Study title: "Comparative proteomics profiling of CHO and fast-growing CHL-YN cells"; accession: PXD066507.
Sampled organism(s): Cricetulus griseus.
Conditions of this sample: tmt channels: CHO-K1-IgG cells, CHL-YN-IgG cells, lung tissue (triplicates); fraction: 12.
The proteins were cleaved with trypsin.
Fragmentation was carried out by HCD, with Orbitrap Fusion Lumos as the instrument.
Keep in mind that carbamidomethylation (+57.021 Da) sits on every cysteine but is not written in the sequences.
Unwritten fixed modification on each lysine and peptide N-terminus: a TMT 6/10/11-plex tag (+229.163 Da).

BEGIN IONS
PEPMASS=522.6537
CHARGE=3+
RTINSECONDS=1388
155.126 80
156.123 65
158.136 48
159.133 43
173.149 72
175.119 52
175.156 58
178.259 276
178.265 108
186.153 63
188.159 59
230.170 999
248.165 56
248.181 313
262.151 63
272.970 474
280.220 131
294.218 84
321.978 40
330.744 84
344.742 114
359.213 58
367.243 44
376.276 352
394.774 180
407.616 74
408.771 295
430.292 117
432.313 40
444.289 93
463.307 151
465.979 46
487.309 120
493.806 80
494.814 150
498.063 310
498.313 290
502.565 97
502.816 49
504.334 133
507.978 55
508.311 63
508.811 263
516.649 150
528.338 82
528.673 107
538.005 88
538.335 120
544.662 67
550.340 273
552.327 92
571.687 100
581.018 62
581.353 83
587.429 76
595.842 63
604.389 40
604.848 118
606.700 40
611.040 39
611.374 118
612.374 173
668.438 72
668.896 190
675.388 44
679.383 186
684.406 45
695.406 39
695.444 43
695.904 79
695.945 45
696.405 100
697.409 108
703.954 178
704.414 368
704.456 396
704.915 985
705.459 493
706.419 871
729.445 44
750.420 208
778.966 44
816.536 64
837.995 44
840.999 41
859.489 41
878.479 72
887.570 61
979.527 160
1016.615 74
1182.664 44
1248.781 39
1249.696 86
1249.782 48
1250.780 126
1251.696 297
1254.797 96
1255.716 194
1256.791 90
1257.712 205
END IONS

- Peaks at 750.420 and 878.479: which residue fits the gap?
  The residue mass of glutamine (Q) is 128.059, which matches the gap of 128.059.

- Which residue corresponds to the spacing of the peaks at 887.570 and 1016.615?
  The step is 129.045; glutamate (E) has residue mass 129.043 and matches it.

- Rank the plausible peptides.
  KTQAESSK, confident

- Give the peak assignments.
  376.276 y1, 463.307 y2, 550.340 y3, 679.383 y4, 750.420 y5, 878.479 y6, 979.527 y7, 587.429 b1, 294.218 b1²⁺, 344.742 b2²⁺, 816.536 b3, 408.771 b3²⁺, 887.570 b4, 444.289 b4²⁺, 1016.615 b5, 508.811 b5²⁺, 552.327 b6²⁺, 595.842 b7²⁺, 516.649 precursor-H2O³⁺, 230.170 tag ion

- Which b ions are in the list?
  b1, b2, b3, b4, b5, b6 and b7.